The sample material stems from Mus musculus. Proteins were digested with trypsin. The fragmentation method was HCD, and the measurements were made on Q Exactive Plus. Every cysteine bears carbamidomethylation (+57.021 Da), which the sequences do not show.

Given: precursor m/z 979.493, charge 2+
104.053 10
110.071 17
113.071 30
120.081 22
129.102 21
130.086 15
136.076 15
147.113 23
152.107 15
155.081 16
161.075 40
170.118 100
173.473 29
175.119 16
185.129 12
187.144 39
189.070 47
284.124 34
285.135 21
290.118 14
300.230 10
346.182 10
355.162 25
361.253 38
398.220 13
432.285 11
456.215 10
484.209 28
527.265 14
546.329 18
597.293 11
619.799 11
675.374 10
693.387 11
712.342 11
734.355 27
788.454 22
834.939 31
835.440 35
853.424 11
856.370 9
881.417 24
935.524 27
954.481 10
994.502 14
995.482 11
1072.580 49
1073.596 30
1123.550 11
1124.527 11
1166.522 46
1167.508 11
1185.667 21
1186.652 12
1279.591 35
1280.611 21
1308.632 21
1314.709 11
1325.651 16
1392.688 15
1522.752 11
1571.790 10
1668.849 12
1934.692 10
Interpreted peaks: 104.053 Imm-M | 110.071 Imm-H | 120.081 Imm-F | 129.102 y1-H2O | 130.086 y1-NH3 | 147.113 y1 | 161.075 a2 | 189.070 b2 | 284.124 int PGE | 290.118 b3 | 355.162 int PGEA | 398.220 int IHF | 432.285 y3 | 484.209 int PGEAE | 527.265 int EIHF | 546.329 y4 | 597.293 int PGEAEI | 675.374 y5 | 693.387 y11++ | 788.454 y6 | 834.939 y14++ | 835.440 y14++ iso1 | 935.524 y7 | 1072.580 y8 | 1185.667 y9 | 1314.709 y10 | 1571.790 y13 | 1668.849 y14
Peptide: GMTPGEAEIHFLENAK[+86.0368]K
Match probability: 85%
Also possible: none in contention
Chemical formula: C86H136N22O28S; Monoisotopic mass: 1956.9615 Da; Share of listed intensity explained: 45%; Cleavages seen: 13 of 16; Protein: Band 4.1-like protein 1 (Epb41l1, Q9Z2H5); Order taken from the database: G1-M2, G5-E6, A15-K16